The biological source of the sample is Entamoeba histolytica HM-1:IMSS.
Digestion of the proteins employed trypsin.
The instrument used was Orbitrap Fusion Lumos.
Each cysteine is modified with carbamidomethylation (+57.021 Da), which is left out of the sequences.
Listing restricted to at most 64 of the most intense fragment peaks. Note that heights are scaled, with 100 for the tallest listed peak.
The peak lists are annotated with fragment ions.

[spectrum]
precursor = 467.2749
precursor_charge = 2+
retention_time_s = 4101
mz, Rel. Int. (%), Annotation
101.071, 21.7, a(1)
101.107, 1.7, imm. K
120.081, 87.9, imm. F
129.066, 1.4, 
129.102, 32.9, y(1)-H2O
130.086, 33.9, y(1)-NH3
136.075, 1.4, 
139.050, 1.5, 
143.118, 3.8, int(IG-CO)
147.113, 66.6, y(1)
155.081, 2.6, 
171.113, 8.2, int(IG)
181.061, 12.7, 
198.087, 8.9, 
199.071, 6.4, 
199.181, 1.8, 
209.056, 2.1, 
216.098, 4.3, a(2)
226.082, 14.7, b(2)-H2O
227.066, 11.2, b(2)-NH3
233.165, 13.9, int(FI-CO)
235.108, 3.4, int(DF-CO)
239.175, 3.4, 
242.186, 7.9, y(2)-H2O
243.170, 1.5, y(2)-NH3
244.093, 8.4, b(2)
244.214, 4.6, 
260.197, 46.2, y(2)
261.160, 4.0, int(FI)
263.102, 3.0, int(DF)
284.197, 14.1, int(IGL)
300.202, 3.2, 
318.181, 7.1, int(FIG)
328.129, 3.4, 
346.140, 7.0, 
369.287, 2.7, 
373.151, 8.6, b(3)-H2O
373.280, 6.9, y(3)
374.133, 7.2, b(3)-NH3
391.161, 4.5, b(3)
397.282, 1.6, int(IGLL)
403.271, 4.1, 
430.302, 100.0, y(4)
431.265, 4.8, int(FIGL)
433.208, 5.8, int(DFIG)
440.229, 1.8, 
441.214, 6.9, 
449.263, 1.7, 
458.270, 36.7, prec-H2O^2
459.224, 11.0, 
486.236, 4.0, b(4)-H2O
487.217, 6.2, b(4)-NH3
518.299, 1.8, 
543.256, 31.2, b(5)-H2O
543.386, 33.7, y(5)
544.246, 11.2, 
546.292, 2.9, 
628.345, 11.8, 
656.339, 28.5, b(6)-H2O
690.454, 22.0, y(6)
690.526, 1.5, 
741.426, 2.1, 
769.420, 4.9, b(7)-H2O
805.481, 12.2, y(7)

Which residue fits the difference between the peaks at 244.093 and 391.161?
Difference 147.068, in line with phenylalanine (F) (residue mass 147.068).

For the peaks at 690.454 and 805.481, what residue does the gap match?
Gap 115.027: aspartate (D), residue mass 115.027.

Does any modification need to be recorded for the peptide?
Nope.

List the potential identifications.
QDFIGLLK
Match confidence: 99%
Other contenders: none found

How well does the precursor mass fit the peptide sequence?
theoretical_mz=467.2738; error=+2.3 ppm.